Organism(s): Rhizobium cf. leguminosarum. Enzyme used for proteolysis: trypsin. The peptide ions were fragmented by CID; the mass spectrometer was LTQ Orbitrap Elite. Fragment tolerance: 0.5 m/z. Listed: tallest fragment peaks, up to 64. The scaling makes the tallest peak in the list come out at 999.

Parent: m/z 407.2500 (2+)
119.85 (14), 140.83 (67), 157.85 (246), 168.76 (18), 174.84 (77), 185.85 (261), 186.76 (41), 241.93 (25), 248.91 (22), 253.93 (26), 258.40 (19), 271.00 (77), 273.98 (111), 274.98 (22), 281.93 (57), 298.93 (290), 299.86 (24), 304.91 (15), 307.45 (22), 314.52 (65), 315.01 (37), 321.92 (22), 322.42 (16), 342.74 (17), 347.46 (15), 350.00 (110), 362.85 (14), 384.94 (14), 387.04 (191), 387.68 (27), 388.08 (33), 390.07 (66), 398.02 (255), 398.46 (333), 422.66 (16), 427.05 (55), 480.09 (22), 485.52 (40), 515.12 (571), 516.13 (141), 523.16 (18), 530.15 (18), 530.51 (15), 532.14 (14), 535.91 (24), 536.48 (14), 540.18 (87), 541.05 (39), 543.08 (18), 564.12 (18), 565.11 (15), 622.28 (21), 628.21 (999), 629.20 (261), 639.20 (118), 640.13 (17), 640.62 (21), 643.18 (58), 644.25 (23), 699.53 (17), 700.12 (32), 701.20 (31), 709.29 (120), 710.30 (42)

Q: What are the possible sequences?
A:
* NALQLVR, very high, 99%

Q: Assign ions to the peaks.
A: a2 or y1-17 = 157.85; y1 = 174.84; b2 = 185.85; a3 = 271.00; y2 = 273.98; b3-17 = 281.93; b3 = 298.93; y5(2+) = 314.52; y6(2+) = 350.00; y3 = 387.04; precursor-18(2+) = 398.46; b4 = 427.05; y4 = 515.12; y4 13C = 516.13; b5 = 540.18; b5 13C = 541.05; y5 = 628.21; y5 13C = 629.20; b6 = 639.20; b6 13C = 640.13

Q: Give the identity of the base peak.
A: m/z 628.21 is labelled y5, which refers to the last 5 residues (LQLVR), charge 1+.